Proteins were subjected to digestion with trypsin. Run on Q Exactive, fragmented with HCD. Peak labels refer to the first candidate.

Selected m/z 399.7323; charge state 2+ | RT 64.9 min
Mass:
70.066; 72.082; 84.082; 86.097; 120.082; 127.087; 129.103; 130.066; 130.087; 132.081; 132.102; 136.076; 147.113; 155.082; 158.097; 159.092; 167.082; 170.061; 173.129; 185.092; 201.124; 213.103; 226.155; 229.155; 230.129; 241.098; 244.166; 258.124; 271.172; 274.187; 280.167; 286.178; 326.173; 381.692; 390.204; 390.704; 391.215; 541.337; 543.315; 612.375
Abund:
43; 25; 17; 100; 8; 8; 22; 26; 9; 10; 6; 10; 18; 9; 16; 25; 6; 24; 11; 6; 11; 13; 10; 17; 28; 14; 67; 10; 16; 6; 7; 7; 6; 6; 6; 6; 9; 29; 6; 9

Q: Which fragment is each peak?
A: 147.113: y1 +K; 244.166: y2 +P; 541.337: y5 +PSI; 271.172: y5++; 612.375: y6 +A; 258.124: b2 +WA; 129.103: y1-H2O; 130.087: y1-NH3; 226.155: y2-H2O; 230.129: a2; 391.215: parent-NH3++; 167.082: internal-PS-H2O; 173.129: internal-SI-CO; 185.092: internal-PS; 201.124: internal-SI; 70.066: immonium P; 84.082: immonium K-NH3; 86.097: immonium L/I; 159.092: immonium W

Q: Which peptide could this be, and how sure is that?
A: WAPSIPK (confident, 98%)

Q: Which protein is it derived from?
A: Malate dehydrogenase, cytoplasmic (NEMVEDRAFT_v1g185681, A7S4V3), residues 143 to 149.